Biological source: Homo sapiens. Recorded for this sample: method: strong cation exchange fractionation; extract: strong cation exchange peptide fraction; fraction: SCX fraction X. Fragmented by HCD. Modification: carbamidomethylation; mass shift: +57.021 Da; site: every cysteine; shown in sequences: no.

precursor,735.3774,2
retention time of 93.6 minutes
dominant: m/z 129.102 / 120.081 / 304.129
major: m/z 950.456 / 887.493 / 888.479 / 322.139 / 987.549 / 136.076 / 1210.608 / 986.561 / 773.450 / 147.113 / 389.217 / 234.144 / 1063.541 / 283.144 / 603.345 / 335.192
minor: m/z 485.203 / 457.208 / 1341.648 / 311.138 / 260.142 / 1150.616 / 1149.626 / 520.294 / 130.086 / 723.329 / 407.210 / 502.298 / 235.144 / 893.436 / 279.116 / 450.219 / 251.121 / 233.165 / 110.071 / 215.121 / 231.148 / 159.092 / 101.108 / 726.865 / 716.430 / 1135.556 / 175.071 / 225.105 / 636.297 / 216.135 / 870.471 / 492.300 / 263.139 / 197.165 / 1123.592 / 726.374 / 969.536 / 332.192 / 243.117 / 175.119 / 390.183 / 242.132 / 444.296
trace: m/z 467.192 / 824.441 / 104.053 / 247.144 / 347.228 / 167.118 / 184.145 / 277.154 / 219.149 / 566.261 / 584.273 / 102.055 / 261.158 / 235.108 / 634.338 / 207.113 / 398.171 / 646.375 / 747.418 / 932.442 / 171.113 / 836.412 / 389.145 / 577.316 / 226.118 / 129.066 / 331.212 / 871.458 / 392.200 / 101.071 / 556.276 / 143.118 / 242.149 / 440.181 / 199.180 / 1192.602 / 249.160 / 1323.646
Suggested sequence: KMFIGGLSWDTSK
Confidence: firm
Chemical formula: C67H104N16O19S
Calculated monoisotopic mass: 1468.7384 Da
Precursor error: +1.2 ppm
Matched intensity: 46%
Cleavages seen: 12 of 12
Source protein: Heterogeneous nuclear ribonucleoprotein D-like (HNRNPDL, O14979)
Position in protein: 149-161
Neutral mass: 1468.740 Da
Order taken from the database: none
Fragment annotation: a_1 (101.108); immonium M (104.053); immonium F (120.081); y_1-H2O (129.102); y_1-NH3 (130.086); y_1 (147.113); immonium W (159.092); y_2-H2O (216.135); y_2 (234.144); b_2-H2O (242.132); b_2-NH3 (243.117); b_2 (260.142); y_3 (335.192); internal SWD (389.145); b_3-NH3 (390.183); internal MFI (392.200); b_3 (407.210); y_4 (450.219); a_4 (492.300); b_4 (520.294); b_5 (577.316); b_6 (634.338); y_5 (636.297); y_6 (723.329); precursor-H2O++ (726.374); precursor-NH3++ (726.865); b_7 (747.418); y_7 (836.412); y_8 (893.436); y_9-H2O (932.442); y_9 (950.456); y_10 (1063.541); b_10 (1135.556); y_11-H2O (1192.602); y_11 (1210.608); b_12 (1323.646); y_12 (1341.648)